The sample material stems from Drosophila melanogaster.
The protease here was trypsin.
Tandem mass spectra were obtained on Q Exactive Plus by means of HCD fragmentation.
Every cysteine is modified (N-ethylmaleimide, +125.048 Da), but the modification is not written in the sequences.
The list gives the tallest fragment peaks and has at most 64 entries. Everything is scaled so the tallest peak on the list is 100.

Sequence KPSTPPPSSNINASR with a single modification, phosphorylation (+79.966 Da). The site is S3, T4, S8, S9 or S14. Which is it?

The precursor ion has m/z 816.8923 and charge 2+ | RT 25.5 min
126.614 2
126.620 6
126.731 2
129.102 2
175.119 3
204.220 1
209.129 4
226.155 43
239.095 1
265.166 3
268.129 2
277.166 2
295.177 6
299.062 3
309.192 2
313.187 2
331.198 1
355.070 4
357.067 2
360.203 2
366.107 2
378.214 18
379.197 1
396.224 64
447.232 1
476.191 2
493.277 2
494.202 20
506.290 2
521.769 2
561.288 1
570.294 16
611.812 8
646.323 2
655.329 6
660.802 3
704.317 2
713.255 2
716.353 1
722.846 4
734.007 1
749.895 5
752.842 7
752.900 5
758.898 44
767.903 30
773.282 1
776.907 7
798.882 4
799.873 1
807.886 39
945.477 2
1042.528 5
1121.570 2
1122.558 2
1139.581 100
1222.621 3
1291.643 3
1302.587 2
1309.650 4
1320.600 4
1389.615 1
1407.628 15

Assigned site T4: KPST[Phospho]PPPSSNINASR. T4 accounts for b3 at 313.187, y12 2+ at 660.802 and y12 at 1320.600, which S3 cannot do. The ions b4 at 494.202, y11 2+ at 570.294 and y11 at 1139.581 fit T4 and not S8. Ion(s) b4 at 494.202, y11 2+ at 570.294 and y11 at 1139.581: match for T4, no match for S9.

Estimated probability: 0.99
Fragment matches: 175.119 y1; 447.232 y4; 945.477 y9; 1042.528 y10; 521.769 y10 2+; 1139.581 y11; 570.294 y11 2+; 1320.600 y12; 660.802 y12 2+; 1407.628 y13; 704.317 y13 2+; 752.842 y14 2+; 226.155 b2; 313.187 b3; 494.202 b4; 1121.570 y11-H2O; 1122.558 y11-NH3; 561.288 y11-H2O 2+; 1222.621 y12-H3PO4; 1302.587 y12-H2O; 611.812 y12-H3PO4 2+; 1309.650 y13-H3PO4; 1389.615 y13-H2O; 655.329 y13-H3PO4 2+; 209.129 b2-NH3; 295.177 b3-H2O; 396.224 b4-H3PO4; 476.191 b4-H2O; 493.277 b5-H3PO4; 767.903 parent-H3PO4 2+; 807.886 parent-H2O 2+; 366.107 int. PST[Phospho]; 379.197 int. PPPS